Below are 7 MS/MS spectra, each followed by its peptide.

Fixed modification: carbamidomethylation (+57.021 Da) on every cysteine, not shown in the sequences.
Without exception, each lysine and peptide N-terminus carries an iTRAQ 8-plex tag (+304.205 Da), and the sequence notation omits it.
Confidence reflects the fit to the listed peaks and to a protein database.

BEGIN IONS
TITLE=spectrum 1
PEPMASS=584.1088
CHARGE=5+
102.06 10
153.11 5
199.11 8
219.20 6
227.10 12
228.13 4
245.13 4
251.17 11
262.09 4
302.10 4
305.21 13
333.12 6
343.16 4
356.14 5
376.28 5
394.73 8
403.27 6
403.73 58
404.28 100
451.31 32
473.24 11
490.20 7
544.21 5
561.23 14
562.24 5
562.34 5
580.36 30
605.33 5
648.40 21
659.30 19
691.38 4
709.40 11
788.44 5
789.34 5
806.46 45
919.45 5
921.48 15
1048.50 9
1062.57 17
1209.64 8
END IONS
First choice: VPFLDADFLEVAM[Oxidation]NLDPEEK
Reliability: highly likely
Alternative assignments: none
Elemental formula: C118[13C]14H206N28[15N]2O41S | Theoretical neutral mass: 2915.5088 Da | Observed mass: 2915.508 Da
Fragment assignments:
| m/z | ion |
|---|---|
| 451.31 | y1 |
| 580.36 | y2 |
| 709.40 | y3 |
| 806.46 | y4 |
| 403.73 | y4++ |
| 921.48 | y5 |
| 404.28 | b1 |
| 648.40 | b3 |
| 1062.57 | b7 |
| 1209.64 | b8 |
| 562.34 | y2-H2O |
| 788.44 | y4-H2O |
| 394.73 | y4-H2O++ |
| 376.28 | a1 |
| 199.11 | int(PE-CO) |
| 227.10 | int(PE) |
| 228.13 | int(NL) |
| 245.13 | int(PF) |
| 262.09 | int(M[Oxidation]N) |
| 302.10 | int(DAD) |
| 333.12 | int(AM[Oxidation]N) |
| 343.16 | int(NLD) |
| 356.14 | int(PEE) |
| 473.24 | int(PFLD) |
| 490.20 | int(M[Oxidation]NLD) |
| 659.30 | int(PFLDAD) |
| 102.06 | imm E |
| 305.21 | cleaved tag |

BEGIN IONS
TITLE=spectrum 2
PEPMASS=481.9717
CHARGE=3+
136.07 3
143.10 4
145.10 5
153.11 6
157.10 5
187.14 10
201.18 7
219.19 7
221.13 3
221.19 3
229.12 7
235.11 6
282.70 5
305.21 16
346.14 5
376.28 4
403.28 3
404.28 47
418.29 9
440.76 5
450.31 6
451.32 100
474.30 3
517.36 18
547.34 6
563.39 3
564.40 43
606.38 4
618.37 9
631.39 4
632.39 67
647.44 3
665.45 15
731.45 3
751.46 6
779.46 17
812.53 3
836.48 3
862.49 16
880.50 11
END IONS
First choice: VIDFTIK
Reliability: almost certain
Alternative assignments: none
Elemental formula: C54[13C]14H114N14[15N]2O17 | Theoretical neutral mass: 1442.8958 Da | Observed mass: 1442.893 Da
Fragment assignments:
| m/z | ion |
|---|---|
| 451.32 | y1 |
| 564.40 | y2 |
| 282.70 | y2++ |
| 665.45 | y3 |
| 404.28 | b1 |
| 517.36 | b2 |
| 632.39 | b3 |
| 779.46 | b4 |
| 880.50 | b5 |
| 647.44 | y3-H2O |
| 862.49 | b5-H2O |
| 376.28 | a1 |
| 751.46 | a4 |
| 229.12 | int(ID) |
| 305.21 | cleaved tag |

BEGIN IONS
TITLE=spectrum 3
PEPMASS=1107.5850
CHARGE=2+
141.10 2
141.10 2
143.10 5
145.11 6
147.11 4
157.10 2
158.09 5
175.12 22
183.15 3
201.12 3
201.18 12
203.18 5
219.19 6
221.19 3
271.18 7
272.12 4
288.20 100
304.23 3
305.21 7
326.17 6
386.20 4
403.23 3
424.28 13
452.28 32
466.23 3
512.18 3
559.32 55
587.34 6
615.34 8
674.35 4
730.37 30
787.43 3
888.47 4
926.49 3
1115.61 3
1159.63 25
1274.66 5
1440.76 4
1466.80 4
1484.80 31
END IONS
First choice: FYDPLDGTLTLDGVDLR
Reliability: almost certain
Alternative assignments: none
Elemental formula: C93[13C]7H156N23[15N]O32 | Theoretical neutral mass: 2213.1523 Da | Observed mass: 2213.155 Da
Fragment assignments:
| m/z | ion |
|---|---|
| 175.12 | y1 |
| 288.20 | y2 |
| 403.23 | y3 |
| 559.32 | y5 |
| 674.35 | y6 |
| 787.43 | y7 |
| 888.47 | y8 |
| 1159.63 | y11 |
| 1274.66 | y12 |
| 1484.80 | y14 |
| 452.28 | b1 |
| 615.34 | b2 |
| 730.37 | b3 |
| 158.09 | y1-NH3 |
| 271.18 | y2-NH3 |
| 386.20 | y3-NH3 |
| 1466.80 | y14-H2O |
| 424.28 | a1 |
| 587.34 | a2 |
| 157.10 | int(GV) |
| 272.12 | int(DGV) |
| 326.17 | int(DPL) |

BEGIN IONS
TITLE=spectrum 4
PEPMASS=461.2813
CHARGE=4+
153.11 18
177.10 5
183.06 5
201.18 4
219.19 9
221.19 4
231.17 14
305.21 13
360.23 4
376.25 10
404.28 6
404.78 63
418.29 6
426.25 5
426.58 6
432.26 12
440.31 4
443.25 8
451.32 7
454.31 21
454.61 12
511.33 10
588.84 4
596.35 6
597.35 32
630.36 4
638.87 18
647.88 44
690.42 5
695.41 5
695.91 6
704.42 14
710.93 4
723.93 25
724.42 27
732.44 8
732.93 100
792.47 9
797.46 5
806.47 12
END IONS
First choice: AKVNGDTLGFLV
Reliability: almost certain
Alternative assignments: none
Elemental formula: C70[13C]14H140N20[15N]2O23 | Theoretical neutral mass: 1841.0872 Da | Observed mass: 1841.096 Da
Fragment assignments:
| m/z | ion |
|---|---|
| 231.17 | y2 |
| 376.25 | b1 |
| 404.78 | b2++ |
| 454.31 | b3++ |
| 511.33 | b4++ |
| 597.35 | b6++ |
| 647.88 | b7++ |
| 704.42 | b8++ |
| 732.93 | b9++ |
| 806.47 | b10++ |
| 588.84 | b6-NH3++ |
| 638.87 | b7-H2O++ |
| 695.41 | b8-H2O++ |
| 695.91 | b8-NH3++ |
| 723.93 | b9-H2O++ |
| 724.42 | b9-NH3++ |
| 797.46 | b10-H2O++ |
| 305.21 | cleaved tag |

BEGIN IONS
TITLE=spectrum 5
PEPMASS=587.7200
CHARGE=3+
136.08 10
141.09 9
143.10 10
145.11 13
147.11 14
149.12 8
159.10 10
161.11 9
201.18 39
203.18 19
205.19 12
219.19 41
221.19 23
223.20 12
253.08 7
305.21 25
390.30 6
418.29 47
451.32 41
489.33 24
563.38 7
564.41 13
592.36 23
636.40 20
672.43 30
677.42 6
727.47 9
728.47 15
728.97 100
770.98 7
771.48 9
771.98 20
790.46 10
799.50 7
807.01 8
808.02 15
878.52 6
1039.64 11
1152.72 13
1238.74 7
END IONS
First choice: IAFLEKK
Reliability: almost certain
Alternative assignments: none
Elemental formula: C62[13C]21H141N18[15N]3O19 | Theoretical neutral mass: 1760.1328 Da | Observed mass: 1760.138 Da
Fragment assignments:
| m/z | ion |
|---|---|
| 451.32 | y1 |
| 563.38 | y4++ |
| 672.43 | y6++ |
| 418.29 | b1 |
| 489.33 | b2 |
| 636.40 | b3 |
| 878.52 | b5 |
| 390.30 | a1 |
| 305.21 | cleaved tag |

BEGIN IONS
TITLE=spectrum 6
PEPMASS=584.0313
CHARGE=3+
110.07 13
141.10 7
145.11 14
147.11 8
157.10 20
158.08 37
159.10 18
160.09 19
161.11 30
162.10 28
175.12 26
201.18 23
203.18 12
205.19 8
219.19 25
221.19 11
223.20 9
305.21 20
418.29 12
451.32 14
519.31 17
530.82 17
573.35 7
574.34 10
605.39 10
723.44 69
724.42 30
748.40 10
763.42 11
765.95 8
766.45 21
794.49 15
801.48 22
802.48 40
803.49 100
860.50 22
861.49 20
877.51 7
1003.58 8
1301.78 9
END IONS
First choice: GSNTVLLRGPK
Reliability: highly likely
Alternative assignments: none
Elemental formula: C63[13C]14H136N22[15N]2O21 | Theoretical neutral mass: 1749.0722 Da | Observed mass: 1749.072 Da
Fragment assignments:
| m/z | ion |
|---|---|
| 451.32 | y1 |
| 605.39 | y3 |
| 763.42 | b5 |
| 573.35 | b8++ |

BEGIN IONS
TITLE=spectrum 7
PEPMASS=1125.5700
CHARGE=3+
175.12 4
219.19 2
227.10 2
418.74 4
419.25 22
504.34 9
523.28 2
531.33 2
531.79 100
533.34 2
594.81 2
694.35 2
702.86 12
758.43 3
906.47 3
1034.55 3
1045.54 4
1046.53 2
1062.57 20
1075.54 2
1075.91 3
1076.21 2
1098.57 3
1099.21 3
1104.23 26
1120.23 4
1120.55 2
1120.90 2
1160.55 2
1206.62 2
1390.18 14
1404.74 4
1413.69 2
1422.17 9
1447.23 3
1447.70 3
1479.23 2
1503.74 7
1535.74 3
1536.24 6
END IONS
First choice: NIPEFETAM[Oxidation]EFILDQVDPEVAATYRR
Reliability: highly likely
Alternative assignments: none
Elemental formula: C143[13C]7H232N37[15N]O48S | Theoretical neutral mass: 3373.6807 Da | Observed mass: 3373.688 Da
Fragment assignments:
| m/z | ion |
|---|---|
| 175.12 | y1 |
| 418.74 | y7++ |
| 1062.57 | y9 |
| 531.79 | y9++ |
| 1404.74 | y12 |
| 702.86 | y12++ |
| 1120.55 | y19++ |
| 1422.17 | y24++ |
| 419.25 | b1 |
| 758.43 | b4 |
| 1034.55 | b6 |
| 1206.62 | b8 |
| 1045.54 | y9-NH3 |
| 523.28 | y9-NH3++ |
| 1160.55 | y10-NH3 |
| 694.35 | y12-NH3++ |
| 1390.18 | y24-CH4SO++ |
| 504.34 | a2 |
| 1104.23 | p-CH4SO+++ |
| 227.10 | int(PE) |

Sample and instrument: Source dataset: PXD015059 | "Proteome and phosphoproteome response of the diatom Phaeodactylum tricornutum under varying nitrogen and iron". The sample derives from Phaeodactylum tricornutum. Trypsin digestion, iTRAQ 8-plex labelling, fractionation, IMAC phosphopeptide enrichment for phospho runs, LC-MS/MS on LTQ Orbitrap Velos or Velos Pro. Digestion: trypsin. Acquired on LTQ Orbitrap Velos.